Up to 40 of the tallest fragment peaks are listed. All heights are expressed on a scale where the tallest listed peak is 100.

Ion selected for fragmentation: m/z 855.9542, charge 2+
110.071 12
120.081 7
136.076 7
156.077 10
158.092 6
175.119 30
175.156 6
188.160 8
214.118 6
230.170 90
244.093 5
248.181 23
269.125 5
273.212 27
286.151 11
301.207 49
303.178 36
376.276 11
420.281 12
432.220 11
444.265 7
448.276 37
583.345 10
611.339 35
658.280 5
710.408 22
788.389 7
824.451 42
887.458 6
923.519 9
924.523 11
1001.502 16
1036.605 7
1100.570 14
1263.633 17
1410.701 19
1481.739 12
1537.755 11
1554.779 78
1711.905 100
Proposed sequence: (tmt)-AFYVNVLNEEQR
Conf.: very high
Could also be: none
Modified residues: a TMT 6/10/11-plex tag on the N-terminus
Calculated monoisotopic mass: 1709.8940 Da
Error: -0.1 ppm
Share of listed intensity explained: 65%
Backbone bonds with an ion: 10 of 11
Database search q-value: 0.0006
Protein: Catalase (CAT, P04040)
Location: 445-456
Species: Homo sapiens
Neutral mass: 1709.894 Da
Order not fixed by the main ion series: N8-E9
Interpreted peaks:
110.071 12 unknown
120.081 7 imm. F
136.076 7 imm. Y
156.077 10 unknown
158.092 6 y1-17
175.119 30 y1
175.156 6 unknown
188.160 8 unknown
214.118 6 internal VN
230.170 90 cleaved tag
244.093 5 internal NE
248.181 23 unknown
269.125 5 unknown
273.212 27 a1
286.151 11 y2-17
301.207 49 b1
303.178 36 y2
376.276 11 unknown
420.281 12 a2
432.220 11 y3
444.265 7 unknown
448.276 37 b2
583.345 10 a3
611.339 35 b3
658.280 5 y5-17
710.408 22 b4
788.389 7 y6
824.451 42 b5
887.458 6 y7
923.519 9 b6
924.523 11 unknown
1001.502 16 y8
1036.605 7 b7
1100.570 14 y9
1263.633 17 y10
1410.701 19 y11
1481.739 12 unknown
1537.755 11 unknown
1554.779 78 unknown
1711.905 100 unknown

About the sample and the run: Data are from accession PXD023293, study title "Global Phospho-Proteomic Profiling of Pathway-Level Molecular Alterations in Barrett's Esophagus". The sample derives from Homo sapiens. Conditions of this sample: material: esophageal biopsy; multiplexed: Barrett's esophagus, paired adjacent normal and non-Barrett's control biopsies. Protein digestion was performed with trypsin. Instrument of acquisition: Q Exactive HF-X. The peak lists were processed by MaxQuant, which moves fragments of known charge to their 1+ m/z.